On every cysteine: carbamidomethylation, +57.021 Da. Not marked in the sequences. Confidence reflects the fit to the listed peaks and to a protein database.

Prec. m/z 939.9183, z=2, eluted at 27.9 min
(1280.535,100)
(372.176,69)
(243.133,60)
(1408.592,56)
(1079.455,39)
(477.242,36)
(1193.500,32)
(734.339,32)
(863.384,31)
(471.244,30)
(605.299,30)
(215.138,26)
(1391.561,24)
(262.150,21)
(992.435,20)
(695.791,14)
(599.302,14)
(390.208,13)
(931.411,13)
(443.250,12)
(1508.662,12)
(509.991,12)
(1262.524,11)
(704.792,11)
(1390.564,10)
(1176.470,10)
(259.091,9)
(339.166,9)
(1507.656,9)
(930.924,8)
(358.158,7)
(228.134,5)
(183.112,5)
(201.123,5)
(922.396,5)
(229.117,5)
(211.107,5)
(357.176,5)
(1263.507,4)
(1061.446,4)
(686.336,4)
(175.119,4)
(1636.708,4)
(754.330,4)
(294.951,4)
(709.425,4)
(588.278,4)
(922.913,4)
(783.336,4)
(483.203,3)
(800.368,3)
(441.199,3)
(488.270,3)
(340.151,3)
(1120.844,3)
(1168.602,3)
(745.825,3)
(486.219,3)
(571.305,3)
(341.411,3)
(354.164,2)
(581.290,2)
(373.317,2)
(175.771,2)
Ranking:
1) LEEVQSNSEEEQSQSR | 0.99
Modified residues: none | Share of listed intensity explained: 92% | Cleavages seen: 14 of 15 | Protein: Protein TESPA1 (TESPA1, A2RU30) | Residues: 487-502 | Organism: Homo sapiens | Measured neutral mass: 1877.822 Da
Explained peaks: 175.119 [y(1)], 201.123 [internal EV-CO], 211.107 [internal EV-H2O], 215.138 [a(2)], 228.134 [internal VQ], 229.117 [internal EV], 243.133 [b(2)], 259.091 [internal EE], 262.150 [y(2)], 339.166 [internal EVQ-H2O], 340.151 [internal EEV-H2O], 354.164 [b(3)-H2O], 357.176 [internal EVQ], 358.158 [internal EEV], 372.176 [b(3)], 390.208 [y(3)], 443.250 [a(4)], 471.244 [b(4)], 477.242 [y(4)], 486.219 [internal EEVQ], 571.305 [a(5)], 581.290 [b(5)-H2O], 588.278 [y(5)-NH3], 599.302 [b(5)], 605.299 [y(5)], 686.336 [b(6)], 695.791 [y(12)-H2O^2+], 704.792 [y(12)^2+], 734.339 [y(6)], 745.825 [y(13)-NH3^2+], 754.330 [y(13)^2+], 800.368 [b(7)], 863.384 [y(7)], 931.411 [parent-NH3^2+], 992.435 [y(8)], 1061.446 [y(9)-H2O], 1079.455 [y(9)], 1176.470 [y(10)-NH3], 1193.500 [y(10)], 1262.524 [y(11)-H2O], 1263.507 [y(11)-NH3], 1280.535 [y(11)], 1390.564 [y(12)-H2O], 1391.561 [y(12)-NH3], 1408.592 [y(12)], 1507.656 [y(13)], 1508.662 [y(13) 13C], 1636.708 [y(14)]

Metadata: Sample source (organism): Homo sapiens. The data were collected using HCD fragmentation.